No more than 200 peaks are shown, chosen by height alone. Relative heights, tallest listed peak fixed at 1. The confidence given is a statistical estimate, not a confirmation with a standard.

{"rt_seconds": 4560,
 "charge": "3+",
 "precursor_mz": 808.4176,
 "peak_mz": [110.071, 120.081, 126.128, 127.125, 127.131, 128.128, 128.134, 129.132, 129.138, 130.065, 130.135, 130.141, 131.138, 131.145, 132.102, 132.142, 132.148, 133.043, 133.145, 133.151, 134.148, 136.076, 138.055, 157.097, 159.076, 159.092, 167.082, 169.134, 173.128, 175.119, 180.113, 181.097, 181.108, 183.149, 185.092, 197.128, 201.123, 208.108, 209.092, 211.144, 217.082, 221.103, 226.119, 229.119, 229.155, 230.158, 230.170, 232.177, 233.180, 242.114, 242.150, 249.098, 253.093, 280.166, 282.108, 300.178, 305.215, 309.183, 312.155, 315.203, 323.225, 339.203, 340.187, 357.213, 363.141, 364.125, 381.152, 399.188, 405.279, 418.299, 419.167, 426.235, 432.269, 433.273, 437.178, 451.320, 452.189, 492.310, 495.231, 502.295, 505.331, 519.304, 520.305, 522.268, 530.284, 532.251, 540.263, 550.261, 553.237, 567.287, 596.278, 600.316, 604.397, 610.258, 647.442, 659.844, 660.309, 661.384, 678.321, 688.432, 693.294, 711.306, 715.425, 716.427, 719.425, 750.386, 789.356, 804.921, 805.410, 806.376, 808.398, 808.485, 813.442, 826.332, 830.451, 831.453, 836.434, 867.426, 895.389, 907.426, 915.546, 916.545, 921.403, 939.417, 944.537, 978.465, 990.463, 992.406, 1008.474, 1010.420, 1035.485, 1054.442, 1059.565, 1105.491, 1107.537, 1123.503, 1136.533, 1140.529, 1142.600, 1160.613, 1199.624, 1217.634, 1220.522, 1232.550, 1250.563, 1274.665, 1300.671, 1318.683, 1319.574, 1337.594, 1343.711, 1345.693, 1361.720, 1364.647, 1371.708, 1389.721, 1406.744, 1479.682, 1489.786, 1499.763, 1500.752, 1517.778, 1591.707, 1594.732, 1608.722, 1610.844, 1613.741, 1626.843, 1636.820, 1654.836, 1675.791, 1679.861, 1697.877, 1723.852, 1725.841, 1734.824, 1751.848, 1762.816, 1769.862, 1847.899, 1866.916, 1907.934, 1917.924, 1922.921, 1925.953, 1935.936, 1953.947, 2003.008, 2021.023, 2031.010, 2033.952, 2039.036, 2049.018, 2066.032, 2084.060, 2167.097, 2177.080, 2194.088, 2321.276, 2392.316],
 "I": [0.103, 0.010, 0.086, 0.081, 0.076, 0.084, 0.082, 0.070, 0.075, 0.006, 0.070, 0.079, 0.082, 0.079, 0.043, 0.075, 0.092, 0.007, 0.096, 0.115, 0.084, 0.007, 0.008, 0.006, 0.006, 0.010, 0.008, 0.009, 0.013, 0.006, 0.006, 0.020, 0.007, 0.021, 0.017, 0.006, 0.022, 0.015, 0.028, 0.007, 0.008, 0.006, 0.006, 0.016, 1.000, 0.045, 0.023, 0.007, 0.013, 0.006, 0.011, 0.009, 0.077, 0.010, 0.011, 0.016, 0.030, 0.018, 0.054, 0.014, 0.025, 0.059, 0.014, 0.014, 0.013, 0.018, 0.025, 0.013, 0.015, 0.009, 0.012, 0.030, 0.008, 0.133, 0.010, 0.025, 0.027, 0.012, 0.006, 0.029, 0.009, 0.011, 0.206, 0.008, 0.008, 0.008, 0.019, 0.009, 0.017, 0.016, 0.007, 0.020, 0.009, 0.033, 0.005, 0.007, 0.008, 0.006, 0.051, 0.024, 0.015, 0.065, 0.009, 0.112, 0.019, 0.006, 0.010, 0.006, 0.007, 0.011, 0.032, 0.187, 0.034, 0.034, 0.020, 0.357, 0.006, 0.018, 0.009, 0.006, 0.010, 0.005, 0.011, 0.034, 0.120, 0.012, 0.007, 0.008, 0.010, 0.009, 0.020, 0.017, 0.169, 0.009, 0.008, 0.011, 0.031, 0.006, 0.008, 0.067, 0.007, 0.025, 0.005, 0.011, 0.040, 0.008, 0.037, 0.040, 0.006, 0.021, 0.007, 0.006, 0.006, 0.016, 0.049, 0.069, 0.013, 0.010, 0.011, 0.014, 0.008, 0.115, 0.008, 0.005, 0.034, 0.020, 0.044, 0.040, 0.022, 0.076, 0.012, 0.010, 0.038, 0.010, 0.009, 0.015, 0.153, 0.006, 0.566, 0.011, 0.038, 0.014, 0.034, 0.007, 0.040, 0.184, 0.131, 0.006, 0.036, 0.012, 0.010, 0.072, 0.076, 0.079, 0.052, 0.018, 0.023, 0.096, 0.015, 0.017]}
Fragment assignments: 229.155 y2, 357.213 y3, 433.273 b1, 520.305 b2, 716.427 b4, 831.453 b5, 944.537 b6, 1059.565 b7, 1160.613 b8, 1217.634 b9, 1318.683 b10, 1389.721 b11, 1517.778 b12, 1654.836 b13, 1769.862 b14, 1866.916 b15, 1953.947 b16, 211.144 y2-H2O, 339.203 y3-H2O, 340.187 y3-NH3, 502.295 b2-H2O, 813.442 b5-H2O, 1142.600 b8-H2O, 1199.624 b9-H2O, 1300.671 b10-H2O, 1371.708 b11-H2O, 1499.763 b12-H2O, 1636.820 b13-H2O, 1751.848 b14-H2O, 1935.936 b16-H2O, 2049.018 b17-H2O, 2177.080 b18-H2O, 405.279 a1, 492.310 a2, 688.432 a4, 916.545 a6, 1361.720 a11, 1489.786 a12, 1626.843 a13, 1925.953 a16, 157.097 internal SP-CO, 159.076 internal TG, 167.082 internal SP-H2O, 169.134 internal PV-CO, 173.128 internal SL-CO, 185.092 internal SP, 197.128 internal PV, 201.123 internal SL, 217.082 internal DT, 226.119 internal QP, 229.119 internal DI, 242.150 internal LQ, 253.093 internal HD, 312.155 internal PVD, 381.152 internal QHD, 399.188 internal SPVD, 426.235 internal PSLQ, 437.178 internal HDPS, 452.189 internal AQHD, 540.263 internal PVDID, 110.071 imm. H, 305.215 tag ion, 126.128 reporter ion, 127.125 reporter ion, 127.131 reporter ion, 128.128 reporter ion, 128.134 reporter ion, 129.132 reporter ion, 129.138 reporter ion, 130.135 reporter ion, 130.141 reporter ion, 131.138 reporter ion, 131.145 reporter ion, 132.142 reporter ion, 132.148 reporter ion, 133.145 reporter ion, 133.151 reporter ion, 134.148 reporter ion, 230.158 y2 M+1
Likeliest peptide: [+304.2071]-QSPVDIDTGTAQHDPSLQPL (0.99)
Theoretical neutral mass: 2422.2301 Da
Bond coverage: 17 of 19
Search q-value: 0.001
Protein: Carbonic anhydrase 2 (Ca2, P27139)
Residues: 28-47
Measured neutral mass: 2422.231 Da
Cleavage: one end was not made by the enzyme
Stretches of unproven order: P3-V4, P19-L20

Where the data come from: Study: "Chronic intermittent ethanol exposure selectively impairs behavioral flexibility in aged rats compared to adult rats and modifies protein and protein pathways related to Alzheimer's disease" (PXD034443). Species sampled: Rattus norvegicus. Recorded for this sample: material: hippocampus; time: young adult (8 weeks old at start); tmt mix: ethanol gavage and water gavage rats; fraction: 12. The proteins had been digested by trypsin. Which instrument? Q Exactive HF.